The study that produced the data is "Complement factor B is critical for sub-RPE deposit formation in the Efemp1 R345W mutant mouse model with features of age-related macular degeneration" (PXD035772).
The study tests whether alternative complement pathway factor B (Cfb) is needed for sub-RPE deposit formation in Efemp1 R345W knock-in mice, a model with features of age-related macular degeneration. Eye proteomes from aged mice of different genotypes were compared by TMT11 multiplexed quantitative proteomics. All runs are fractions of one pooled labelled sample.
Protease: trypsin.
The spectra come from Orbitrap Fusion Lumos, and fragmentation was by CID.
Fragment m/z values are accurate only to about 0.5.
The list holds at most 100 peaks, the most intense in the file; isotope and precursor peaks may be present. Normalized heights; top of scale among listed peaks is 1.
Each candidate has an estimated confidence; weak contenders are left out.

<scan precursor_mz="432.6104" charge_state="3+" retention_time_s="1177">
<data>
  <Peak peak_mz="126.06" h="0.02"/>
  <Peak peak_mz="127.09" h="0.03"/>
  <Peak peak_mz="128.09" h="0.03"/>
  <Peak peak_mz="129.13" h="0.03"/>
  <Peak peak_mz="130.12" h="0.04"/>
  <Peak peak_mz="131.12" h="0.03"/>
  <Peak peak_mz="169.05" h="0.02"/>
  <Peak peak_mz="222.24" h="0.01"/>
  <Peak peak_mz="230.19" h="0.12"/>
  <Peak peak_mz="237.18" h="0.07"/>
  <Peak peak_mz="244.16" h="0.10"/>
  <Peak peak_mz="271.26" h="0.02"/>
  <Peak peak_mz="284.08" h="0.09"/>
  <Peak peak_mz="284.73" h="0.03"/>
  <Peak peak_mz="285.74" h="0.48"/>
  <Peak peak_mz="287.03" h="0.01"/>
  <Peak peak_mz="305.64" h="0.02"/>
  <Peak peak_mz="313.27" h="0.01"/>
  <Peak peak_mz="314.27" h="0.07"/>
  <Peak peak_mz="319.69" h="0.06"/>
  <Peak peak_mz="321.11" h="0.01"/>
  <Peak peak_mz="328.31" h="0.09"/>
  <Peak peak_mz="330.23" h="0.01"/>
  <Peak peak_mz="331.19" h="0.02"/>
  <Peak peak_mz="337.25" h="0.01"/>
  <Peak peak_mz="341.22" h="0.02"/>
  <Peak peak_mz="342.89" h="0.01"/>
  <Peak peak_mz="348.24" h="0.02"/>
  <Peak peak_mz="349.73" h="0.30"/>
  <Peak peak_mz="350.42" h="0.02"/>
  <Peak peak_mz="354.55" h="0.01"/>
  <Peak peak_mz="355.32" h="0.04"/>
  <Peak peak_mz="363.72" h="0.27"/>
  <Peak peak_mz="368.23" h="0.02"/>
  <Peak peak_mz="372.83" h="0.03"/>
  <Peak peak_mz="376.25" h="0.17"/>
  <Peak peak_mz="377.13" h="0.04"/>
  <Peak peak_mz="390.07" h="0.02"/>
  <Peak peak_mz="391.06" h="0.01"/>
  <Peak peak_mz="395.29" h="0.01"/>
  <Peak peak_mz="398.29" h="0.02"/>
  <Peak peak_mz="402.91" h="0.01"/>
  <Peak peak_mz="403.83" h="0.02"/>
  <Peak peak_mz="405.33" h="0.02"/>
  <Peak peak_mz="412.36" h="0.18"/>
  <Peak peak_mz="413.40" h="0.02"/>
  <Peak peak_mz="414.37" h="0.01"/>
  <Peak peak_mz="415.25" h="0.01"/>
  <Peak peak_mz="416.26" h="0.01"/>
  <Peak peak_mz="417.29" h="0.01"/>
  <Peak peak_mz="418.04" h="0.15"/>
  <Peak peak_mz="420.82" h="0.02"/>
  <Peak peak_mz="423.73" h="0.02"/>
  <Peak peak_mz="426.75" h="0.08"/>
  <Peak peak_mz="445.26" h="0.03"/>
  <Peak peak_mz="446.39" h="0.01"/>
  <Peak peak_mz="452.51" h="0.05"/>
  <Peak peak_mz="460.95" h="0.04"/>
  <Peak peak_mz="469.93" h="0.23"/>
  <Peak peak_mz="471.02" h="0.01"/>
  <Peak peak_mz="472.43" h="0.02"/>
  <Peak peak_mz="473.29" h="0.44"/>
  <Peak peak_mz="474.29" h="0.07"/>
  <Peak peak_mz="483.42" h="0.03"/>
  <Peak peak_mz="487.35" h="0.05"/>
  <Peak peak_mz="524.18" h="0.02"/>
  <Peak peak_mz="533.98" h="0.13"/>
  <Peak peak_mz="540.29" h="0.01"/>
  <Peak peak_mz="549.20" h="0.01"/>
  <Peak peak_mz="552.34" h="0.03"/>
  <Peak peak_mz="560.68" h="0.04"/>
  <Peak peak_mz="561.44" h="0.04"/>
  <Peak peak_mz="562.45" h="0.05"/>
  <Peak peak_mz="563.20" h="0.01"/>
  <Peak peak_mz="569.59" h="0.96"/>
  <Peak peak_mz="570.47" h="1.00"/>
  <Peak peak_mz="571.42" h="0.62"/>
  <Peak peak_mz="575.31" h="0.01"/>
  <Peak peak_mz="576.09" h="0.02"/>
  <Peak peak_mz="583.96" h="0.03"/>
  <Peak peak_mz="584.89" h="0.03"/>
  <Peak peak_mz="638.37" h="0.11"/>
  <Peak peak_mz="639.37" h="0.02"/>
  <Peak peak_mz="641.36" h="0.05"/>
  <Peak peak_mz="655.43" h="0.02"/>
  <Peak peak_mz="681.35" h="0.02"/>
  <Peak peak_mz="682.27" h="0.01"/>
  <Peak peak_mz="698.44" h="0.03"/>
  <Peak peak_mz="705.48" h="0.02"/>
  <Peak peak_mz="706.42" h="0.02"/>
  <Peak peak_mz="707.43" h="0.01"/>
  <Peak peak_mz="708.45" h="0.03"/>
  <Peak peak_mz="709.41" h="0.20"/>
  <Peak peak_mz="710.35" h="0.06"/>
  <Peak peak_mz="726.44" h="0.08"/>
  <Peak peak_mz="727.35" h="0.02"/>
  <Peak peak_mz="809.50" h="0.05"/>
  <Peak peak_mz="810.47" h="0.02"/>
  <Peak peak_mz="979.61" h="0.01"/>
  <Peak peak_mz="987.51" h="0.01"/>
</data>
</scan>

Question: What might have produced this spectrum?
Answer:
1) (tmt)-TRPAAPPK(tmt) (0.99)

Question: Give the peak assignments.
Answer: 244.16 -> b2++ | 285.74 -> y3++ | 328.31 -> b4++ | 363.72 -> b5++ | 376.25 -> y1 | 377.13 -> y1 M+1 | 412.36 -> b6++ | 426.75 -> precursor-H2O+++ | 460.95 -> b7++ | 473.29 -> y2 | 474.29 -> y2 M+1 | 483.42 -> y7++ | 487.35 -> b2 | 552.34 -> y3-H2O | 570.47 -> y3 | 638.37 -> b4-NH3 | 639.37 -> b4-NH3 M+1 | 641.36 -> y4 | 708.45 -> b5-H2O | 709.41 -> b5-NH3 | 710.35 -> b5-NH3 M+1 | 726.44 -> b5 | 727.35 -> b5 M+1 | 809.50 -> y6 | 810.47 -> y6 M+1

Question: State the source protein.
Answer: Titin (Ttn, A2ASS6), residues 12093 to 12100.